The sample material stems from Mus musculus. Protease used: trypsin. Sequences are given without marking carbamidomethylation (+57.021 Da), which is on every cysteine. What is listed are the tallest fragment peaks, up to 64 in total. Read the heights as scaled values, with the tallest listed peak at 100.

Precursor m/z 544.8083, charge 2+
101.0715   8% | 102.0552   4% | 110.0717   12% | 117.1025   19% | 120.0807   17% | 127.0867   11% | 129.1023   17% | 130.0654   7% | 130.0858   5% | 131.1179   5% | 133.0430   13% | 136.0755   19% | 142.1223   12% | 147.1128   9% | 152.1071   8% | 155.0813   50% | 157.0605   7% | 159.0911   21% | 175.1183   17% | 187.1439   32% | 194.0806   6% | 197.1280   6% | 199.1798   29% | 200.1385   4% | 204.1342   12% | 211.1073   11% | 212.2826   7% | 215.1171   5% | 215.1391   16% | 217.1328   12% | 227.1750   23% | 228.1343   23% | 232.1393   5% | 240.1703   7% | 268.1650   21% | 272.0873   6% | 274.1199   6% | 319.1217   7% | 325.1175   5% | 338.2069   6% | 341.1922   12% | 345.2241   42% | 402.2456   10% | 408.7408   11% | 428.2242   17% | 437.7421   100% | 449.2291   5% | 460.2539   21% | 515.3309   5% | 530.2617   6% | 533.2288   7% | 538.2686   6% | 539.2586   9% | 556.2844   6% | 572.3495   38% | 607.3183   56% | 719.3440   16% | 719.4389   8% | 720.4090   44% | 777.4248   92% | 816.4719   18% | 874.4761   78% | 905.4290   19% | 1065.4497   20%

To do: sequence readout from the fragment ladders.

The precursor sits at m/z 544.8083 with charge 2+, so the neutral mass is 1087.602 Da.

y series from the C-terminal end, starting value H2O + H+ (19.018):
y1 175.1183: +156.1005 = R
y2 232.1393: +57.0210 = G
y3 345.2241: +113.0848 = L/I
y4 460.2539: +115.0298 = D
y5 607.3183: +147.0644 = F
y6 720.4090: +113.0907 = L/I
y7 777.4248: +57.0158 = G
y8 874.4761: +97.0513 = P
Whole peptide (MH+) minus the last y ion: 214.13 = a gap, perhaps L/I + T

Putting the steps together: [214.13 Da]PGLFDLGR. This is not a full sequence. Leu and Ile weigh the same, so both are written L.

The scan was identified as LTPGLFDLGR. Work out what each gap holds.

LT accounts for the 214.13 gap (calc. 214.132).
Whole peptide: calculated 1087.603 Da, measured 1087.602.

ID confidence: 99%
Labelled peaks: {"120.0807": "immonium F", "127.0867": "internal PG-CO", "155.0813": "internal PG", "175.1183": "y(1)", "187.1439": "a(2)", "197.1280": "b(2)-H2O", "215.1391": "b(2)", "232.1393": "y(2)", "268.1650": "internal PGL", "345.2241": "y(3)", "437.7421": "y(8)++", "460.2539": "y(4)", "530.2617": "internal PGLFD", "607.3183": "y(5)", "720.4090": "y(6)", "777.4248": "y(7)", "874.4761": "y(8)"}
Probably mixed in: VQLLLCWYQSHGK/3 at m/z 544.62, with y(1) 147.1128, y(2) 204.1342, b(2) 228.1343, y(3) 341.1922, y(4) 428.2242, y(5) 556.2844, y(6) 719.3440, y(7) 905.4290, y(8) 1065.4497